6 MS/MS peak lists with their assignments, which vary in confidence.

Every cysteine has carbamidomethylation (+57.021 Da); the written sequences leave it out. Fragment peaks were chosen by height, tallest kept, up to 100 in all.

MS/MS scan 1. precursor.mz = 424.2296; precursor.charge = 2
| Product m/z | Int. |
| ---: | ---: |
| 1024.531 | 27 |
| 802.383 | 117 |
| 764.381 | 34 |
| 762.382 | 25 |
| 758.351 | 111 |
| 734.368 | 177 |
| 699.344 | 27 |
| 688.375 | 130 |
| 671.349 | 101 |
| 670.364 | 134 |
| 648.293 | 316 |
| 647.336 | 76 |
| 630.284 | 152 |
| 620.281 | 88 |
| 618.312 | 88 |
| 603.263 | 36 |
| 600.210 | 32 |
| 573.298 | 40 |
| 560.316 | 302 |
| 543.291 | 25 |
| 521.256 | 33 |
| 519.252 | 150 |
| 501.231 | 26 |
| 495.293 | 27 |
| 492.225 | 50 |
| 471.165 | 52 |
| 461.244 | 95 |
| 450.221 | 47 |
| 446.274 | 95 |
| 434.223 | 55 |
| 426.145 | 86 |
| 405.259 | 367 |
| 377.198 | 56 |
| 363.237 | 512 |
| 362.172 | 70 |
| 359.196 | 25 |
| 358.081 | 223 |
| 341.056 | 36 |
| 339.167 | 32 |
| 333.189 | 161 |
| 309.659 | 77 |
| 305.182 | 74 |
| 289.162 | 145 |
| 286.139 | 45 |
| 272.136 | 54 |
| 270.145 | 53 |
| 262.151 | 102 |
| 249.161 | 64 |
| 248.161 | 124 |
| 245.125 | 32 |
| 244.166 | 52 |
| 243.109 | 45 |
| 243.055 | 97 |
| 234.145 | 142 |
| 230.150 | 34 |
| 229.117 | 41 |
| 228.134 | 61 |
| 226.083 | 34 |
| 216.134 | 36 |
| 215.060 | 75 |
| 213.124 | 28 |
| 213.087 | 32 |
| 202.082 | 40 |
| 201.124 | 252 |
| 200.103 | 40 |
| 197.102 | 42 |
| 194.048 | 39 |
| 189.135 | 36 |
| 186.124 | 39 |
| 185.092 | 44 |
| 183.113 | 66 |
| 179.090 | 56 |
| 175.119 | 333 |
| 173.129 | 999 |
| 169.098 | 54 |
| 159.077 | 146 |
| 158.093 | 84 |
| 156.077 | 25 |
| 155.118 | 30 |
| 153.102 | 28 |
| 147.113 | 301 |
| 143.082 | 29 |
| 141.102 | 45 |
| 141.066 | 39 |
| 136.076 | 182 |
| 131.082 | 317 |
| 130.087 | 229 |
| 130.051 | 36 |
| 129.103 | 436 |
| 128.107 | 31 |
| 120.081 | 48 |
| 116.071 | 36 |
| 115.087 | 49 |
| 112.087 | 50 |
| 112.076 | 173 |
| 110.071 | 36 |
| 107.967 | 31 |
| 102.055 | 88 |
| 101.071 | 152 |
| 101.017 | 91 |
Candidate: LSNVEASK
ID confidence: 0.95
Competing matches: n/a
Modified residues: none; Molecular formula: C35H62N10O14; Source protein: Kinesin-like protein KIF20B (KIF20B, Q96Q89)
Marked peaks: 147.113 y(1); 234.145 y(2); 305.182 y(3); 434.223 y(4); 647.336 y(6); 734.368 y(7); 201.124 b(2); 129.103 y(1)-H2O; 130.087 y(1)-NH3; 216.134 y(2)-H2O; 183.113 b(2)-H2O; 173.129 a(2); 102.055 imm(E)

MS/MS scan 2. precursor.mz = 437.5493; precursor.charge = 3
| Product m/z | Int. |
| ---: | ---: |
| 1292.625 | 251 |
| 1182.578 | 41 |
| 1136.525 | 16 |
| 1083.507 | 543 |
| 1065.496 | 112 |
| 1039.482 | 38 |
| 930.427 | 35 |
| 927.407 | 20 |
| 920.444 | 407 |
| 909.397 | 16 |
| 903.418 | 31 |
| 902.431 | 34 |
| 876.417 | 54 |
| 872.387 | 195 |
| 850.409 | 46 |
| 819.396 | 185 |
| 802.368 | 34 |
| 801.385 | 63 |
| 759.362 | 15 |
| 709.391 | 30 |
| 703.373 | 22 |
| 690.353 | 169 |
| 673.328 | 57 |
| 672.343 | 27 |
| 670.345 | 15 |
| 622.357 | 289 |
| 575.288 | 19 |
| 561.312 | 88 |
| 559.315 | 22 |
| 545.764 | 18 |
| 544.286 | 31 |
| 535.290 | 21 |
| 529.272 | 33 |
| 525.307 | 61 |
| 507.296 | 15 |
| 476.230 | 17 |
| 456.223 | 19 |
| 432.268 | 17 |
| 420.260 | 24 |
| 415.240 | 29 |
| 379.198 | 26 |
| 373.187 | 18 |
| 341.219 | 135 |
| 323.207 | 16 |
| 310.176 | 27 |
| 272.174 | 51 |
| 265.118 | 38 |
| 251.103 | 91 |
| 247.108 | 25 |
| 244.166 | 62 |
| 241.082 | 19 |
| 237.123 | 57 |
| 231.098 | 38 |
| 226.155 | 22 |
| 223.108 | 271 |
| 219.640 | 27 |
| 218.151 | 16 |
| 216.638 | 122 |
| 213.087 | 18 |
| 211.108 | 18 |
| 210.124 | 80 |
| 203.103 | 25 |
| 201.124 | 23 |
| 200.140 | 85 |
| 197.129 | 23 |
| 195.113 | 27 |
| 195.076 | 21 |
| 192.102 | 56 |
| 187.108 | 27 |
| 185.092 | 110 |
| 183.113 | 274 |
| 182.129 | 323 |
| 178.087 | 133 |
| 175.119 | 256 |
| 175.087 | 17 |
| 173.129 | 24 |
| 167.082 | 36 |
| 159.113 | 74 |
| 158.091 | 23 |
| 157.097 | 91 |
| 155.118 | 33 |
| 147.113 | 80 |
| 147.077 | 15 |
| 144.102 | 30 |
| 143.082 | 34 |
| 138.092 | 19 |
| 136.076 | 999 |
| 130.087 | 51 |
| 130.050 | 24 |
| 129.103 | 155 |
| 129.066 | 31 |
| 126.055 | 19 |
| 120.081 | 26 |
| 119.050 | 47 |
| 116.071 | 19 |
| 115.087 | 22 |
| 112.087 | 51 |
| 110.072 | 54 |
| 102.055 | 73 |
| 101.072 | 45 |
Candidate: QVYTEEETRR
ID confidence: 0.99
Competing matches: n/a
Modified residues: none; Molecular formula: C54H87N17O21; Source protein: Plectin (PLEC, Q15149); Peptide ends: one end was not made by the enzyme
Marked peaks: 175.119 y(1); 432.268 y(3); 216.638 y(3)++; 561.312 y(4); 690.353 y(5); 819.396 y(6); 920.444 y(7); 1083.507 y(8); 1182.578 y(9); 1136.525 b(9); 158.091 y(1)-NH3; 415.240 y(3)-NH3; 544.286 y(4)-NH3; 672.343 y(5)-H2O; 673.328 y(5)-NH3; 801.385 y(6)-H2O; 802.368 y(6)-NH3; 902.431 y(7)-H2O; 903.418 y(7)-NH3; 1065.496 y(8)-H2O; 210.124 b(2)-H2O; 211.108 b(2)-NH3; 373.187 b(3)-H2O; 101.072 a(1); 200.140 a(2); 203.103 internal TE-CO; 213.087 internal TE-H2O; 231.098 internal TE; 237.123 internal YT-CO; 247.108 internal YT-H2O; 265.118 internal YT; 102.055 imm(E); 112.087 imm(R-NH3); 136.076 imm(Y)

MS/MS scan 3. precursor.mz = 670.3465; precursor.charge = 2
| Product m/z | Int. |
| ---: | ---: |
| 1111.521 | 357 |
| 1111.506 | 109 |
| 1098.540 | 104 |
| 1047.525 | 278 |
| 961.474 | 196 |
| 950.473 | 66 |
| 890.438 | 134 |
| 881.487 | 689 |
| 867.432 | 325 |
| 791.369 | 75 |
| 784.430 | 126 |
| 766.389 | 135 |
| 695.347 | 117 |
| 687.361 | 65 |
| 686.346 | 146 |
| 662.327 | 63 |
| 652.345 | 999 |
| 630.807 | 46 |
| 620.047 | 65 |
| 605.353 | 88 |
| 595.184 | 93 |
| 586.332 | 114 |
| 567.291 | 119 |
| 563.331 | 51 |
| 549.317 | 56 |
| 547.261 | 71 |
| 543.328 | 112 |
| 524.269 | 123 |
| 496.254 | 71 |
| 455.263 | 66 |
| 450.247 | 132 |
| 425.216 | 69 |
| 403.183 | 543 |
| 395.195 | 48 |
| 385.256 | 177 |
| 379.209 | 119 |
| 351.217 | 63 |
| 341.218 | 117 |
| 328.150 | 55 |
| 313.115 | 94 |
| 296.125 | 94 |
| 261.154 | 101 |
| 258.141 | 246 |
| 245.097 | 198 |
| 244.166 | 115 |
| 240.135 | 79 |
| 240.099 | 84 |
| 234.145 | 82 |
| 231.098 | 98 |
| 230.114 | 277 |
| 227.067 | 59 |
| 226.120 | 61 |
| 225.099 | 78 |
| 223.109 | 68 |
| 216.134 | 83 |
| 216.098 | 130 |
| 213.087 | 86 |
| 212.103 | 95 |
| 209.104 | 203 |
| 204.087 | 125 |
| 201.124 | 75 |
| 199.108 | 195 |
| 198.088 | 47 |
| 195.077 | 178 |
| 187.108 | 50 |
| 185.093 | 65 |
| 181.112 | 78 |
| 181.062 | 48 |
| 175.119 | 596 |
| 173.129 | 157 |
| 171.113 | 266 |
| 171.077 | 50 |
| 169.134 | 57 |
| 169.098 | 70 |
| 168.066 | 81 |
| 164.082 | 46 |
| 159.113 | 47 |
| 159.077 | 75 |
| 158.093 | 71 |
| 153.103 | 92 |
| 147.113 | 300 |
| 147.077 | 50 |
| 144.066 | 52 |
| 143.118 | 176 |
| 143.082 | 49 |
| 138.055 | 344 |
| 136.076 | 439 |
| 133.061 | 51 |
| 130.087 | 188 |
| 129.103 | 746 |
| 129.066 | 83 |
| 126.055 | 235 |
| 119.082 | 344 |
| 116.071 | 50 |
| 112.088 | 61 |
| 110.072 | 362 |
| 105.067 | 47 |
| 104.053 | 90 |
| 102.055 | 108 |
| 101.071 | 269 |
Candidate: AVAHAVEQQMQK
ID confidence: 0.90
Competing matches: n/a
Modified residues: none; Molecular formula: C56H94N18O18S; Source protein: Calcium homeostasis endoplasmic reticulum protein (CHERP, Q8IWX8); Peptide ends: one end was not made by the enzyme
Marked peaks: 147.113 y(1); 662.327 y(5); 791.369 y(6); 890.438 y(7); 961.474 y(8); 1098.540 y(9); 171.113 b(2); 379.209 b(4); 450.247 b(5); 549.317 b(6); 129.103 y(1)-H2O; 130.087 y(1)-NH3; 258.141 y(2)-NH3; 153.103 b(2)-H2O; 395.195 b(8)-NH3++; 143.118 a(2); 351.217 a(4); 101.071 imm(Q); 102.055 imm(E); 104.053 imm(M); 110.072 imm(H)

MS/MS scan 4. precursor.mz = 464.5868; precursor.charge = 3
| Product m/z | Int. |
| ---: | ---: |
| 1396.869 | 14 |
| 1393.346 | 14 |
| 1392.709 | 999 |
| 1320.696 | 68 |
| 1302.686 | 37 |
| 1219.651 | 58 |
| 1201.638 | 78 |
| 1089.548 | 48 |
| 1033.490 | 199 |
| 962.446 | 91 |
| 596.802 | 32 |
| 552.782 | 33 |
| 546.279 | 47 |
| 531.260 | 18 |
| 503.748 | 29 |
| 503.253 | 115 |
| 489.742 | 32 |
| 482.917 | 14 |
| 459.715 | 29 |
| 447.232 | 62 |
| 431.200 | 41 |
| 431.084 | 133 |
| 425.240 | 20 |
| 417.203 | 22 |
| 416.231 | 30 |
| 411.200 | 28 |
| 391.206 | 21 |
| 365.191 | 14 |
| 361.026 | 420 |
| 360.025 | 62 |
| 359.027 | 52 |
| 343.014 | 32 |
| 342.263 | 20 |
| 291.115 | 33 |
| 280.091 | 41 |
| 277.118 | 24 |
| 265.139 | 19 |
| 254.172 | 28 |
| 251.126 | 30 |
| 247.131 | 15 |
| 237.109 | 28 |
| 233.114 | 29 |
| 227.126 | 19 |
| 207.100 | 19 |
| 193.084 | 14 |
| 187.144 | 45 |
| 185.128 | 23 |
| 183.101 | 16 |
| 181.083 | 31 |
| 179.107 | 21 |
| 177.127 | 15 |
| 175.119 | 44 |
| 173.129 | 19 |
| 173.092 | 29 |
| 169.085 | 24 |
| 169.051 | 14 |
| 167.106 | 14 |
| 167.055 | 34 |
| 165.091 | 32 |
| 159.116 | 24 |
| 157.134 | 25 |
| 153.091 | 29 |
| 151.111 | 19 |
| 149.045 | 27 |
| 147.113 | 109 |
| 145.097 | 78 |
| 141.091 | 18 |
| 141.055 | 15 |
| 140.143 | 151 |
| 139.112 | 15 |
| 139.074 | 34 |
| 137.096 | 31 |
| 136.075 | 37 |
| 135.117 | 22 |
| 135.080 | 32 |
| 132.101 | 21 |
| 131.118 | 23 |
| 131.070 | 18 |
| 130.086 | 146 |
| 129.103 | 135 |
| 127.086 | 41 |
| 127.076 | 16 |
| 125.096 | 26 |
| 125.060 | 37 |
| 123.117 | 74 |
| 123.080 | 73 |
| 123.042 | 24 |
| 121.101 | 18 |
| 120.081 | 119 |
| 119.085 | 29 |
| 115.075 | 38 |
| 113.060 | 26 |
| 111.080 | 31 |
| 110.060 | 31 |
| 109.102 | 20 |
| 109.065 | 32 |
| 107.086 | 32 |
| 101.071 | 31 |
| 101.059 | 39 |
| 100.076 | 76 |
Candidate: unknown

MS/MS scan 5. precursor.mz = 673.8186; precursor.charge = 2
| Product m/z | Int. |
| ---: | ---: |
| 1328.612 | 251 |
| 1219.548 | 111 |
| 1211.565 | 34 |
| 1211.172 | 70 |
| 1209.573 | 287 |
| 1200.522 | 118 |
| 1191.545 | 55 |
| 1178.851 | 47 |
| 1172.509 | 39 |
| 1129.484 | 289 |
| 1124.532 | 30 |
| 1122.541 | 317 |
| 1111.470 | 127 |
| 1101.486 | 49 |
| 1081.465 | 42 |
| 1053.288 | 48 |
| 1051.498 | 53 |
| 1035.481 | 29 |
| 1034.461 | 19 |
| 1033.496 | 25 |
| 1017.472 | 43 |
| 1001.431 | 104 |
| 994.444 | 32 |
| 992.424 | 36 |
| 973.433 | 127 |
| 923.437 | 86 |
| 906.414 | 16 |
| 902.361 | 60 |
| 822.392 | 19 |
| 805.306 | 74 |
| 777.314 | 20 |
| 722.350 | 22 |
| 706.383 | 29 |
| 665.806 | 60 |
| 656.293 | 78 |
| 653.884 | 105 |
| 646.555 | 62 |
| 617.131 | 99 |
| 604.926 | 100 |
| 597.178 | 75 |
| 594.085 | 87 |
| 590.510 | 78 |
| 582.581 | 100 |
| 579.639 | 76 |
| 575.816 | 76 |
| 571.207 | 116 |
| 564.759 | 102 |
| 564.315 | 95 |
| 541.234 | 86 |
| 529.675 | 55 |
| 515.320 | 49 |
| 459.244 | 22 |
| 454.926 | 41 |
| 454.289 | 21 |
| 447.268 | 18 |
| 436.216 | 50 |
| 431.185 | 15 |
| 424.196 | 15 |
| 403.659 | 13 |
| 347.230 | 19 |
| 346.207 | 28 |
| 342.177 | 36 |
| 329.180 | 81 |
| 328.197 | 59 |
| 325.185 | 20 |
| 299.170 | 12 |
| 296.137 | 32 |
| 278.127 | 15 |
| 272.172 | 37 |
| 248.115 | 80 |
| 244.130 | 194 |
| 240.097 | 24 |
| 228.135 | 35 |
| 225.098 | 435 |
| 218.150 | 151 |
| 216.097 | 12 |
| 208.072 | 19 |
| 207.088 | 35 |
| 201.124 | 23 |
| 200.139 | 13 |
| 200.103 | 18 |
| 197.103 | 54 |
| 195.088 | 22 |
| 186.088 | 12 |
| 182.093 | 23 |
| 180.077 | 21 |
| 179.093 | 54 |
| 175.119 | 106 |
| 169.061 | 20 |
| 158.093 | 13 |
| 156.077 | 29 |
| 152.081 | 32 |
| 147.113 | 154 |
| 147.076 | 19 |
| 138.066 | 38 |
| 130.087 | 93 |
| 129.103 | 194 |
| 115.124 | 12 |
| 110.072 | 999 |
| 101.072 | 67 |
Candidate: HSAQTEEPVQAK with a sodium ion in place of a proton (+21.982 Da) (unlocalised)
ID confidence: 0.90
Competing matches: n/a
Source protein: Pericentriolar material 1 protein (PCM1, Q15154)
Marked peaks: 147.113 y(1); 218.150 y(2); 346.207 y(3); 822.392 y(7); 923.437 y(8); 1051.498 y(9); 1122.541 y(10); 1209.573 y(11); 225.098 b(2); 296.137 b(3); 424.196 b(4); 805.306 b(7); 902.361 b(8); 1001.431 b(9); 1129.484 b(10); 1200.522 b(11); 129.103 y(1)-H2O; 130.087 y(1)-NH3; 200.139 y(2)-H2O; 201.124 y(2)-NH3; 328.197 y(3)-H2O; 329.180 y(3)-NH3; 906.414 y(8)-NH3; 1033.496 y(9)-H2O; 1034.461 y(9)-NH3; 1191.545 y(11)-H2O; 207.088 b(2)-H2O; 278.127 b(3)-H2O; 1111.470 b(10)-H2O; 197.103 a(2); 777.314 a(7); 973.433 a(9); 1101.486 a(10); 200.103 internal AQ; 228.135 internal VQ; 299.170 internal VQA; 325.185 internal PVQ; 101.072 imm(Q); 110.072 imm(H)

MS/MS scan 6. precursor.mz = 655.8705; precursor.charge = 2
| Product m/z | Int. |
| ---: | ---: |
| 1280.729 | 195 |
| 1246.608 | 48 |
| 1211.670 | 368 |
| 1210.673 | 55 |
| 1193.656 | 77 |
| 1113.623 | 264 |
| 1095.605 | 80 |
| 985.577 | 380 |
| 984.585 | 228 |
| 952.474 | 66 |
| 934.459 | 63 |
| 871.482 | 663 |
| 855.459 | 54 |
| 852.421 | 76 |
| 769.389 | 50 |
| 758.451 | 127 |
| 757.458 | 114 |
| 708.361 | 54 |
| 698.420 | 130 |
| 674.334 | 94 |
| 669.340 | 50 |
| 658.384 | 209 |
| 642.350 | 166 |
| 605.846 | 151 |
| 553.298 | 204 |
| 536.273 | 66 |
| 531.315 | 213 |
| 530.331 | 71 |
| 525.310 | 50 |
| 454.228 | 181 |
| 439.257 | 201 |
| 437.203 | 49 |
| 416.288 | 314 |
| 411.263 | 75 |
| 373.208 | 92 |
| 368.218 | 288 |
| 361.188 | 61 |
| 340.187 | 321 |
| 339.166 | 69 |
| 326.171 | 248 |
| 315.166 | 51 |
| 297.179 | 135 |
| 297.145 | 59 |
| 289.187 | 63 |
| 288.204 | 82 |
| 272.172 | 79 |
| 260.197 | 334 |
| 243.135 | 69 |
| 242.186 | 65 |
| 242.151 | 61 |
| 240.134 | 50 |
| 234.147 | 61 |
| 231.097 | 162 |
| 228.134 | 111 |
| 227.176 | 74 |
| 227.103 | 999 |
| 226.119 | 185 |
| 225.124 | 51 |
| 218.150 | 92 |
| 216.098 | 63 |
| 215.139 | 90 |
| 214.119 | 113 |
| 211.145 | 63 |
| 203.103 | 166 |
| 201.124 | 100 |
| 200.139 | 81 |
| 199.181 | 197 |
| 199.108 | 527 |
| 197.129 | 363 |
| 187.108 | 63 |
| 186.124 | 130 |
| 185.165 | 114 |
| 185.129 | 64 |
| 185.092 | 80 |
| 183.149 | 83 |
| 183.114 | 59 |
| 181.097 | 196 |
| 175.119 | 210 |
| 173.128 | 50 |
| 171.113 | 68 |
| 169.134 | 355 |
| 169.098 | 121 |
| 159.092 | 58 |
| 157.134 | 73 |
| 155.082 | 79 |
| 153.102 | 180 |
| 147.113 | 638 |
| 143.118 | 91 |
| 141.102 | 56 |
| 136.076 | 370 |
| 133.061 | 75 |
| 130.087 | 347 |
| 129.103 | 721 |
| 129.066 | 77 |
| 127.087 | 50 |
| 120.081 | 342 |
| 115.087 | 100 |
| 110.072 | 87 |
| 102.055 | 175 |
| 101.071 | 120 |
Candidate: VPELNVQN(deam)GVLK
ID confidence: 0.95
Competing matches: n/a
Modified residues: deamidation on N8; Molecular formula: C58H99N15O19; Source protein: Splicing factor 3B subunit 1 (SF3B1, O75533)
Marked peaks: 147.113 y(1); 260.197 y(2); 416.288 y(4); 531.315 y(5); 985.577 y(9); 1211.670 y(11); 197.129 b(2); 326.171 b(3); 439.257 b(4); 553.298 b(5); 952.474 b(9); 129.103 y(1)-H2O; 130.087 y(1)-NH3; 242.186 y(2)-H2O; 642.350 y(6)-NH3; 855.459 y(8)-NH3; 1193.656 y(11)-H2O; 536.273 b(5)-NH3; 934.459 b(9)-H2O; 169.134 a(2); 411.263 a(4); 340.187 internal PEL; 454.228 internal PELN; 101.071 imm(Q); 102.055 imm(E)

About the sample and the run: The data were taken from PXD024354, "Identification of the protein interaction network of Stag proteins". The material is from Homo sapiens. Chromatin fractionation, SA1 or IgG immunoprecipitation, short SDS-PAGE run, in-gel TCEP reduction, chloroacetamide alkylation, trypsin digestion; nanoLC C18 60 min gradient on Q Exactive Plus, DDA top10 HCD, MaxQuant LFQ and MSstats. enzyme=trypsin. Note that fragments of known charge are reported as if singly charged.